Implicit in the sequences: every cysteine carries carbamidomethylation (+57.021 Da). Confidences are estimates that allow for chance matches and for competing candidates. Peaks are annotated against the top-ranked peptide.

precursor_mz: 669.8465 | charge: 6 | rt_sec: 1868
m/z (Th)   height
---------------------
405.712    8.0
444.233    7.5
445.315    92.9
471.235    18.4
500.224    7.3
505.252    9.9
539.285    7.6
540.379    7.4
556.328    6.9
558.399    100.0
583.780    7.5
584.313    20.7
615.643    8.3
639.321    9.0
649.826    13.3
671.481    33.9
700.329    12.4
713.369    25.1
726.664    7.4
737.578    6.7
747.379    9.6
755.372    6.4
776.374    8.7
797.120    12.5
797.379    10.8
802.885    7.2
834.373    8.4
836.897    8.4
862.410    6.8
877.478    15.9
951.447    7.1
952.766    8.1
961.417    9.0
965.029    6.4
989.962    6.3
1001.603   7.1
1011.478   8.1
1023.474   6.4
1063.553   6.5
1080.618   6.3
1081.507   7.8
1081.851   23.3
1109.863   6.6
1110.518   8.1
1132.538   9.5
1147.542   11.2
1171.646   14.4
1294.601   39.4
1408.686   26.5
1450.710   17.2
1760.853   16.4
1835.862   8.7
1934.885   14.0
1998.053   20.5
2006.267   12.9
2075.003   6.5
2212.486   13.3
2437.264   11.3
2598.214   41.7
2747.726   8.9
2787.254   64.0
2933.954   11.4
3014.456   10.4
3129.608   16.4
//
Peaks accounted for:
445.315  y4
558.399  y5
671.481  y6
1001.603  y10
471.235  b4
584.313  b5
713.369  b6
405.712  b7^2+
1294.601  b11
2787.254  b24
1450.710  b25^2+
1081.507  b29^3+
1147.542  b10-H2O
556.328  a5
500.224  QAHY internal
1081.851  b29^3+ 13C
Putative peptide: SFVHLEPMSHELPCGHTQTVQAHYILN(deam)GGTLLGLKK - 80%
Observed mass: 4013.035 Da

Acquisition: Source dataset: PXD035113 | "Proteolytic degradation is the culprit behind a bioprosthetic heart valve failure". Sampled organism(s): Homo sapiens. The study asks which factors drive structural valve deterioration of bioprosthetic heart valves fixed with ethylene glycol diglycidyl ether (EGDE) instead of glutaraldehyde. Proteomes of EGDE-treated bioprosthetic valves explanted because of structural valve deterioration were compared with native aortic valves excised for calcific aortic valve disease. Proteins were proteolysed with trypsin. The mass spectrometer was maXis.